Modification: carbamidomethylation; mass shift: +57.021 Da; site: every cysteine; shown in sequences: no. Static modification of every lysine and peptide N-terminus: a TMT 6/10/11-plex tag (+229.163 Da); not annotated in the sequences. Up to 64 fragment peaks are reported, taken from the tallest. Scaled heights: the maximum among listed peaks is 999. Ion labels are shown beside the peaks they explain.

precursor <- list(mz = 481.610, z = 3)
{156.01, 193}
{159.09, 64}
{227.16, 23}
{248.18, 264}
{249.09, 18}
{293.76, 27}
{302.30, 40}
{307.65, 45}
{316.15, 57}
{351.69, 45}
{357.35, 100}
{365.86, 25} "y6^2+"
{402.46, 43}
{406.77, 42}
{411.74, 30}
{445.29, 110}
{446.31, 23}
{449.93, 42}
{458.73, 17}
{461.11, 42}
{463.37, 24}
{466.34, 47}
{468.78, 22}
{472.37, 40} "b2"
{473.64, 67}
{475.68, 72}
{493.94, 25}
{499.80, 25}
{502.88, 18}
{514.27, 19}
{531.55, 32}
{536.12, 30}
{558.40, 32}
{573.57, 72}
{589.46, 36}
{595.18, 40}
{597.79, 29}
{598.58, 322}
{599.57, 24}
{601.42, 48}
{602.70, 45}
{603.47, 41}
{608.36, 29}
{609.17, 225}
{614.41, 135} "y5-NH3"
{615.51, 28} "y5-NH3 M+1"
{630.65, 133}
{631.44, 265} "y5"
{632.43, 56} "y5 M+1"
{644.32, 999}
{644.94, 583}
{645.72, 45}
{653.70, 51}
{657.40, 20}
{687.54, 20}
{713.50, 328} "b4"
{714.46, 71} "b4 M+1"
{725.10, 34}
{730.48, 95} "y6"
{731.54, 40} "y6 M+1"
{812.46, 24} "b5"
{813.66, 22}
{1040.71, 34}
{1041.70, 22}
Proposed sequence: QNQIVVDEIR - 85%; or anything else - 15%
Chemical formula: C59[13C]4H108N17[15N]O20
Theoretical neutral mass: 1441.8092 Da
Backbone bonds with an ion: 3 of 9
Protein match: Myeloperoxidase (Mpo, P11247)
Protein's organism: Mus musculus
Measured neutral mass: 1441.808 Da
Stretches of unproven order: Q1-N2, Q3-I4, V6-R10

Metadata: The sample was taken from Mus musculus. Recorded for this sample: strain: RAW 264.7; material: macrophage cells; extract: streptavidin enrichment of probe-crosslinked proteins. The sample was digested using trypsin. Method used for fragmentation: CID. Fragments were measured at unit resolution, so match them within 0.5 m/z.